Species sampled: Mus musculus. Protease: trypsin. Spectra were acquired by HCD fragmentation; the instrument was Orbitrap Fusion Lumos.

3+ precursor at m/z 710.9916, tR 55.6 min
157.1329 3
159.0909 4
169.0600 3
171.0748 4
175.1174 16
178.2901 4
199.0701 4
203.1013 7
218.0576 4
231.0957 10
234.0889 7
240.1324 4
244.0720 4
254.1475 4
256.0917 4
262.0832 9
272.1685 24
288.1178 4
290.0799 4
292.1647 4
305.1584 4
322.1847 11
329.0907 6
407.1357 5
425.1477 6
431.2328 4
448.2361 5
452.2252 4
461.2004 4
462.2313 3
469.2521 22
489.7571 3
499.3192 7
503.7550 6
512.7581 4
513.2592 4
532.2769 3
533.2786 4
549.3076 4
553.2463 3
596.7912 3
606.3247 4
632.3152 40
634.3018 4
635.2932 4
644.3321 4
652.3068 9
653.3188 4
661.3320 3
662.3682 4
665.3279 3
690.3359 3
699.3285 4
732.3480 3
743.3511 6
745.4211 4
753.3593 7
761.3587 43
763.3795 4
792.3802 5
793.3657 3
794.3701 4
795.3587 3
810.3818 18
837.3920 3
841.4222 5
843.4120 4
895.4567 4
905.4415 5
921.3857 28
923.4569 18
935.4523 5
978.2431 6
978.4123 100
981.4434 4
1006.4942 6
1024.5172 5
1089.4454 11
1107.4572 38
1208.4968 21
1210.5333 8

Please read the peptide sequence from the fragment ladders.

For precursor m/z 710.9916 and charge 3+: neutral mass 2129.953 Da.

Series: y; read from: C-terminus; start: water plus a proton (19.018):
y1 175.1174: +156.0996 = R
y2 322.1847: +147.0673 = F
y3 469.2521: +147.0674 = F
y4 632.3152: +163.0631 = Y
y5 761.3587: +129.0435 = E
y6 921.3857: +160.0270 = C(+57.02)
y7 978.4123: +57.0266 = G
y8 1107.4572: +129.0449 = E
y9 1208.4968: +101.0396 = T
The gap from the last y ion to the whole peptide (MH+) is 922.46, which corresponds to residues left unassigned

b ions in order from the N-terminus, measured from a proton (1.007):
b2 262.0832: +261.0759 = a gap that could be C(+57.02) + T, or M(+15.99) + N
b3 425.1477: +163.0645 = Y
b4 553.2463: +128.0986 = K
b5 652.3068: +99.0605 = V
b6 753.3593: +101.0525 = T
b7 810.3818: +57.0225 = G
b8 923.4569: +113.0751 = L/I
b9 1024.5172: +101.0603 = T

Result: <gap 261.0759>YKVTGLTEGC(+57.02)EYFFR, incomplete where a mass is shown. L = Leu or Ile.

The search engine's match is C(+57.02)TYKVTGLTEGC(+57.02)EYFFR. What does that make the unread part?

C(+57.02)T weighs 261.078, for the gap of 261.0759.
Calculated mass 2129.955 Da; observed 2129.953 Da.

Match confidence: 0.99
Peak labels: 175.12 = y1, 322.18 = y2, 469.25 = y3, 632.32 = y4, 761.36 = y5, 921.39 = y6, 461.20 = y6^2+, 978.41 = y7, 1107.46 = y8, 1208.50 = y9, 935.45 = y15^2+, 262.08 = b2, 425.15 = b3, 553.25 = b4, 652.31 = b5, 753.36 = b6, 810.38 = b7, 923.46 = b8, 462.23 = b8^2+, 1024.52 = b9, 512.76 = b9^2+, 305.16 = y2-NH3, 452.23 = y3-NH3, 743.35 = y5-H2O, 1089.45 = y8-H2O, 244.07 = b2-H2O, 407.14 = b3-H2O, 634.30 = b5-H2O, 635.29 = b5-NH3, 792.38 = b7-H2O, 793.37 = b7-NH3, 905.44 = b8-H2O, 1006.49 = b9-H2O, 503.76 = b9-H2O^2+, 596.79 = b11-H2O^2+, 234.09 = a2, 203.10 = int TE-CO, 218.06 = int GC(+57.02), 231.10 = int TE, 288.12 = int TEG, 290.08 = int C(+57.02)E, 292.16 = int YK, 513.26 = b9^2+ M+1